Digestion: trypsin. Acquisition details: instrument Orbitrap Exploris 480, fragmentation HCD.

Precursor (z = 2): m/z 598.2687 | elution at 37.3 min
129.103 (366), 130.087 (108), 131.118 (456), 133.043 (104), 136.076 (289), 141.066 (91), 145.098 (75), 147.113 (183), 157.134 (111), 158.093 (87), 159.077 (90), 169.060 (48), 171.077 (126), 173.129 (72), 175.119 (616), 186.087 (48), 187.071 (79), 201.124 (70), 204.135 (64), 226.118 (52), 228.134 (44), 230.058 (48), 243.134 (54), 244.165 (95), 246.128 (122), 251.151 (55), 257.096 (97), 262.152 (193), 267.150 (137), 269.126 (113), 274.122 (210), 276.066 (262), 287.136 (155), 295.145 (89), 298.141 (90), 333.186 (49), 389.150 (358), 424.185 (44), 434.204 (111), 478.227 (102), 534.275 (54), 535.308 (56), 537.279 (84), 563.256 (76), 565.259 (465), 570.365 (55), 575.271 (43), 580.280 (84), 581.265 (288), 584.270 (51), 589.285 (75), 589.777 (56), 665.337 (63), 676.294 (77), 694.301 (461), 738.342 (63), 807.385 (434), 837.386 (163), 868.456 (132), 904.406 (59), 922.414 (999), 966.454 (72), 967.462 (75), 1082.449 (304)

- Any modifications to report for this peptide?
  Yes (carbamidomethylation on C2).

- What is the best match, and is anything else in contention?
  LC[Carbamidomethyl]DLESSESR, probability 0.99

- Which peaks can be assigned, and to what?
  133.043 C(cam) immonium | 158.093 y1-NH3 | 175.119 y1 | 243.134 internal LE | 246.128 a2 | 262.152 y2 | 274.122 b2 | 276.066 internal C[Carbamidomethyl]D | 389.150 b3 | 478.227 y4 | 565.259 y5 | 676.294 y6-H2O | 694.301 y6 | 807.385 y7 | 904.406 y8-H2O | 922.414 y8 | 1082.449 y9

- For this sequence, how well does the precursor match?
  The calculated value is m/z 598.2666, and the resulting error is +3.5 ppm.